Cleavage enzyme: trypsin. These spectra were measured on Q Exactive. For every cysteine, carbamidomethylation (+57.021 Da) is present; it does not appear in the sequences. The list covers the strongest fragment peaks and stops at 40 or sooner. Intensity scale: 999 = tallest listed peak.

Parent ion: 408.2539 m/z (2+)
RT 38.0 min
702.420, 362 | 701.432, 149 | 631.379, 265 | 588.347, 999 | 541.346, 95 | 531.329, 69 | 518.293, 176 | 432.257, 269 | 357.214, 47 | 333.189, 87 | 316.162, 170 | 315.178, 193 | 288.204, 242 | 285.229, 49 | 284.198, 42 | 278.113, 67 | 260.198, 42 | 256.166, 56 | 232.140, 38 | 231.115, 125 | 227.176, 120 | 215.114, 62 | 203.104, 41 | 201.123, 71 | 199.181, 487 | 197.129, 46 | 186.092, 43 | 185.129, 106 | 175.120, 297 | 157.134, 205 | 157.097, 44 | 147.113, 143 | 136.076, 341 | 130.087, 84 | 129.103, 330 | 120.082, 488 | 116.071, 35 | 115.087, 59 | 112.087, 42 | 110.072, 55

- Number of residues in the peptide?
  A total of 7 residues.

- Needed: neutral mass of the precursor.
  Neutral mass = 2 × (m/z − 1.00728) = 814.493 Da.

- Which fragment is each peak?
  y1 at 175.120, y2 at 288.204, y4 at 518.293, y5 at 631.379, y6 at 702.420, b2 at 185.129, a2 at 157.134, immonium R-NH3 at 112.087

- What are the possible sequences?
  IAITEIR 0.98
Probably co-isolated: LLGVVTGR, 2+, precursor 407.76. Ions: b2 at 227.176, y2 at 232.140, b3 at 284.198, y3 at 333.189, y4 at 432.257, y5 at 531.329, y6 at 588.347, y7 at 701.432